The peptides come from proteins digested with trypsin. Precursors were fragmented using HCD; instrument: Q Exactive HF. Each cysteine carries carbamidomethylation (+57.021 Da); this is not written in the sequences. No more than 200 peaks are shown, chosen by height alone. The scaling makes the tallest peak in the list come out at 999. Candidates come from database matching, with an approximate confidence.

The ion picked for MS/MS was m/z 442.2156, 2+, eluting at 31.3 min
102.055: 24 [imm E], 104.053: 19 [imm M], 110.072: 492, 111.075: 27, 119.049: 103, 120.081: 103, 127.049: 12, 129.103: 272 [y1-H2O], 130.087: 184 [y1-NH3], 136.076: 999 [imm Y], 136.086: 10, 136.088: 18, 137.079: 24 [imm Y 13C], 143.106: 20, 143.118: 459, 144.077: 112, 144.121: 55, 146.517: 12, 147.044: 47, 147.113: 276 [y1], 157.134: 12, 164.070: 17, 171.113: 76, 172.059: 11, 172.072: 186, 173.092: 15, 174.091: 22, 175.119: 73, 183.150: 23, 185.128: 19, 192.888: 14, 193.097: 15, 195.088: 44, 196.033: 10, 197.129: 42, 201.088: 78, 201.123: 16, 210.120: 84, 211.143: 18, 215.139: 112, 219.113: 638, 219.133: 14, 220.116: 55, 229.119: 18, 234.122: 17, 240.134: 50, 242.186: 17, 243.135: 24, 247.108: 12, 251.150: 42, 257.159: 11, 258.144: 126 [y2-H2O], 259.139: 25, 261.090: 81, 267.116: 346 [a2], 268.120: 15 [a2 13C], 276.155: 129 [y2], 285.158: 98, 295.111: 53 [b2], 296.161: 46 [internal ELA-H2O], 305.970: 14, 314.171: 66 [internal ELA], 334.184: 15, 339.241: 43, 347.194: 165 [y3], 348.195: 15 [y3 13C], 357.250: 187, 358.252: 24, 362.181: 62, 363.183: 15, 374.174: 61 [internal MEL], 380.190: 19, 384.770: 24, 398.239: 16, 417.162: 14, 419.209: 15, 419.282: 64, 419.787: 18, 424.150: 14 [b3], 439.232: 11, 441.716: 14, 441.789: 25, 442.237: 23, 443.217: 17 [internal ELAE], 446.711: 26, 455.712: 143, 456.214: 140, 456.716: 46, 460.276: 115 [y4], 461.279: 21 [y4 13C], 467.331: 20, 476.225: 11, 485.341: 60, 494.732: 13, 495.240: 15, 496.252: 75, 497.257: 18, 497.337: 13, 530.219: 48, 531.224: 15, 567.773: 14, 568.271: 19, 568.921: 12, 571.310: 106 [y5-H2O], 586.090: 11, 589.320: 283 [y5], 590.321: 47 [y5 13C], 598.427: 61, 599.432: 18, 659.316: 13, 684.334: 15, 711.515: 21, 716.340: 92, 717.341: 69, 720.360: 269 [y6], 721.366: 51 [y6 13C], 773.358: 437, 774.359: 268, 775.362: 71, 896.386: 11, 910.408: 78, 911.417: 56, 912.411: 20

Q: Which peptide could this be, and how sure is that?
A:
#1 YMELAEK	99%

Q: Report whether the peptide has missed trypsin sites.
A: Zero.

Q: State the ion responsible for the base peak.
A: m/z 136.076 is labelled imm Y, which refers to the immonium ion of tyrosine.

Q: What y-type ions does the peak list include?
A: y1, y2, y3, y4, y5 and y6.

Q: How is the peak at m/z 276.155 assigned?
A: m/z 276.155 represents y2, namely the last 2 residues (EK), charge 1+.